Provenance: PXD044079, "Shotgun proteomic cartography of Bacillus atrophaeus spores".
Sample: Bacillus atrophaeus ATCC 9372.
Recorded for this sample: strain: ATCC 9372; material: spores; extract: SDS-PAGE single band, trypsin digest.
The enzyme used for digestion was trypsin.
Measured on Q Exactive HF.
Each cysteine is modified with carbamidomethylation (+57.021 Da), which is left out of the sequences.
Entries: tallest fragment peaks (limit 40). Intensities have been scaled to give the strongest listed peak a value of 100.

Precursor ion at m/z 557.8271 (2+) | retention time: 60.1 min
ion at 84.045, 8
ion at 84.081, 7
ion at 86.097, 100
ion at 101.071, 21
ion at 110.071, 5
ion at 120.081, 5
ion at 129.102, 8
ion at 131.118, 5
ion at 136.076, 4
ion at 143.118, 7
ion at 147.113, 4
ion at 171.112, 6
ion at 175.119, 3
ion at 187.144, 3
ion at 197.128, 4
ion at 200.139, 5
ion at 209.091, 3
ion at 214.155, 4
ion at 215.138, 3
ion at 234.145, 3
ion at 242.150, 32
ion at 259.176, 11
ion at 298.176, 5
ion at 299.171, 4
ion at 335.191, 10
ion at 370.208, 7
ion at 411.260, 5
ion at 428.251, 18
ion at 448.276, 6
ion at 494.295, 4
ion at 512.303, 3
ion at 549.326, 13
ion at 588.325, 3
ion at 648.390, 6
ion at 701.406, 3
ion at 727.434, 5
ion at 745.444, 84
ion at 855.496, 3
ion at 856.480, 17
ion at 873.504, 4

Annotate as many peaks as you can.
imm L/I 86.097 | y7 745.444 | b3 242.150 | a2 101.071 | y8-H2O++ 428.251 | y8-NH3 856.480 | y5 549.326 | y3 335.191 | y1-H2O 129.102 | imm Q-NH3 84.045 | GI-CO internal 143.118 | imm K-NH3 84.081 | b4 370.208 | y4 448.276 | y6 648.390 | GI internal 171.112 | PVT internal 298.176 | y7-H2O 727.434 | PVTL internal 411.260 | GIQ internal 299.171 | y1 147.113 | y8 873.504 | a3 214.155 | PV internal 197.128 | y2 234.145 | TL-CO internal 187.144 | y8-H2O 855.496 | TL internal 215.138

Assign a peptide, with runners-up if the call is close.
AGIQPVTLTSK, confident, 99%